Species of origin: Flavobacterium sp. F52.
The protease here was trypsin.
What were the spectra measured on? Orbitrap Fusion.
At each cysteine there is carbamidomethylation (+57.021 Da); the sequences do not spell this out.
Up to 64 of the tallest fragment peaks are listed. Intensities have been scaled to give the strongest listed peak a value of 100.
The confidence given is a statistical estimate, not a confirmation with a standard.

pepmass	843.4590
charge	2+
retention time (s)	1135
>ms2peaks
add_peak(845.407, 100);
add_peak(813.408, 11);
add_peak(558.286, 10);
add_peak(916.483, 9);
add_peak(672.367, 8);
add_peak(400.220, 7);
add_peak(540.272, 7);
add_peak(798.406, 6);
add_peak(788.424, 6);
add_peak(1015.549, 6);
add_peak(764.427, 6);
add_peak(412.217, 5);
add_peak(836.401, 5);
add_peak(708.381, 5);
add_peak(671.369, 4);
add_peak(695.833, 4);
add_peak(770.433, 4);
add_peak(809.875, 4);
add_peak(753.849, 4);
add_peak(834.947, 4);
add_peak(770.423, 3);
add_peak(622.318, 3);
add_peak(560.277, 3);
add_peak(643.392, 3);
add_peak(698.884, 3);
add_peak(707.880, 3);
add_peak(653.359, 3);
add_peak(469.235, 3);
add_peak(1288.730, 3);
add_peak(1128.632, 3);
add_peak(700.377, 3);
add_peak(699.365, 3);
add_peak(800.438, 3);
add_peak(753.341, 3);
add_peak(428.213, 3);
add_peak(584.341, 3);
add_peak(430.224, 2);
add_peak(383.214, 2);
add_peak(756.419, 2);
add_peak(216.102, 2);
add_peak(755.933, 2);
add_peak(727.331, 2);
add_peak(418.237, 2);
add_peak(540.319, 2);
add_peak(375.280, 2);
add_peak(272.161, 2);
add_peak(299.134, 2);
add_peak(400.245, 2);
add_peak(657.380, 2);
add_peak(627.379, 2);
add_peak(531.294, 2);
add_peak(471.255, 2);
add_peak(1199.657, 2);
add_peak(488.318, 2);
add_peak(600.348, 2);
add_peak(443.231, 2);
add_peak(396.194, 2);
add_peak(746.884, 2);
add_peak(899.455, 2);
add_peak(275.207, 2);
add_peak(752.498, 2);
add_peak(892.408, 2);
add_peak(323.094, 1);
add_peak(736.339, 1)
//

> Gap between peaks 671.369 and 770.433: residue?
The residue mass of valine (V) is 99.068, which matches the gap of 99.064.

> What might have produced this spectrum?
SAIQSAIVQGNENVKK
Confidence: 99%

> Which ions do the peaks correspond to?
272.161	b3
275.207	y2
400.220	b4
469.235	b5-H2O
471.255	int. ENVK
488.318	y4
540.272	b6-H2O
558.286	b6
600.348	y11²⁺
653.359	b7-H2O
671.369	b7
698.884	y13-H2O²⁺
699.365	y13-NH3²⁺
707.880	y13²⁺
708.381	y13²⁺ iso1
764.427	y14²⁺
770.433	b8
788.424	y7
834.947	parent-NH3²⁺
899.455	y8-NH3
916.483	y8
1015.549	y9
1128.632	y10
1199.657	y11